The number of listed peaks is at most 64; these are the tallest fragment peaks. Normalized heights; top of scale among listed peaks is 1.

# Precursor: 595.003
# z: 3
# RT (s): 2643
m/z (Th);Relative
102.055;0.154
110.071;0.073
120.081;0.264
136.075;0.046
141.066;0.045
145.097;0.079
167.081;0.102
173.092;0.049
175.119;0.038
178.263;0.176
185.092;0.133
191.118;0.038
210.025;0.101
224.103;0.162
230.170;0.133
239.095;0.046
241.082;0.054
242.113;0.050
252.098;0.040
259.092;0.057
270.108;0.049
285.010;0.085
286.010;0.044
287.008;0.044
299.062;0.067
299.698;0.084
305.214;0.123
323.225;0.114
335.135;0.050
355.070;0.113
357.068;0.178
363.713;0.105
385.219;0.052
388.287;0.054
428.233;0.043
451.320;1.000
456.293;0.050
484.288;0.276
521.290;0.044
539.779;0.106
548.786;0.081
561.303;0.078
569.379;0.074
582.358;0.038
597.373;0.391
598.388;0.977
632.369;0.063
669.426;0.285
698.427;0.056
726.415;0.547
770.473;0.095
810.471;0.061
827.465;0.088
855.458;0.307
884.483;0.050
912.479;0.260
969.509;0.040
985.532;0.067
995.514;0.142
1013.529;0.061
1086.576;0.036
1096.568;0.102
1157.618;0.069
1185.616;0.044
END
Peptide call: REVVLEEGTTAFK(tmtpro)
Confidence: almost certain, 99%
Could also be: none in contention
Modified residues: a TMTpro tag on K13
Formula: C73[13C]7H132N18[15N]2O25
Theoretical neutral mass: 1781.9848 Da
Share of listed intensity explained: 71%
Bond coverage: 10 of 12
Taxon: Mus musculus
Precursor neutral mass: 1781.987 Da
Order taken from the database: R1-V3
Fragment assignments:
m/z 102.055: immonium E
m/z 120.081: immonium F
m/z 145.097: TA-28 internal
m/z 173.092: TA internal
m/z 241.082: EE-18 internal
m/z 259.092: EE internal
m/z 299.698: y2(2+)
m/z 305.214: cleaved tag
m/z 363.713: b6(2+)
m/z 385.219: b3
m/z 428.233: b7(2+)
m/z 451.320: y1
m/z 456.293: a4
m/z 484.288: b4
m/z 548.786: b10-18(2+)
m/z 569.379: a5
m/z 597.373: b5
m/z 598.388: y2
m/z 669.426: y3
m/z 726.415: b6
m/z 770.473: y4
m/z 827.465: a7
m/z 855.458: b7
m/z 884.483: a8
m/z 912.479: b8
m/z 985.532: a9
m/z 995.514: b9-18
m/z 1013.529: b9
m/z 1096.568: b10-18
m/z 1157.618: a11
m/z 1185.616: b11

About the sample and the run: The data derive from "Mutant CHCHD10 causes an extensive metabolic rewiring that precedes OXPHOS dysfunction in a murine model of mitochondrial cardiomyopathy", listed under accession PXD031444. Species: Mus musculus. Sample conditions: material: heart. Peptides were generated by digestion with trypsin. Acquisition: HCD on Orbitrap Fusion Lumos.